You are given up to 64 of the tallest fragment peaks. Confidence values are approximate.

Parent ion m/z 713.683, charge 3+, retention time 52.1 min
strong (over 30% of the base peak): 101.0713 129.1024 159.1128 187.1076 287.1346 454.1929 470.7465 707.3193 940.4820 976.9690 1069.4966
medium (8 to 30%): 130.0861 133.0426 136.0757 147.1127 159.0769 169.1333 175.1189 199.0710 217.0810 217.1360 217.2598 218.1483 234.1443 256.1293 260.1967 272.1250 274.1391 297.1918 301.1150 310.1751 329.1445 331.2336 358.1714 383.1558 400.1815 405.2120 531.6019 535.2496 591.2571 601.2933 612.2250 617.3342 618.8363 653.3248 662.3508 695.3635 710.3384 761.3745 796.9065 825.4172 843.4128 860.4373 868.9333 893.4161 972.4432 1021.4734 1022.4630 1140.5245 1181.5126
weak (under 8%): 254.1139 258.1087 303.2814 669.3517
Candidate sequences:
1. SVSESGPGDSPAKPPEGSAGVAR - fairly high
Intensity explained: 38%
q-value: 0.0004
Protein match: Caskin-1 (CASKIN1, Q8WXD9)
Location: 423-445
Protein's organism: Homo sapiens
Order not shown by the fragments: S1-V2, P7-D9, P11-K13, P14-E16, G17-A22
Peak identities:
a2 159.11
y1 175.12
b2 187.11
b3-H2O 256.13
b3 274.14
internal PAK 297.19
internal PGDSP 454.19
y10^2 470.75
y7 617.33
y13^2 618.84
y14^2 662.35
y17^2 796.91
y18^2 825.42
y19^2 868.93
y10 940.48
y21^2 976.97

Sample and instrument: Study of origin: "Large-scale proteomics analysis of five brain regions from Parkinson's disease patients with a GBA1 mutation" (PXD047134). This sample is of Homo sapiens origin. Experimental condition: material: brain tissue; clinical group: idiopathic Parkinson's disease. The enzyme used for digestion was trypsin. MS instrument: Q Exactive HF | fragmentation: HCD.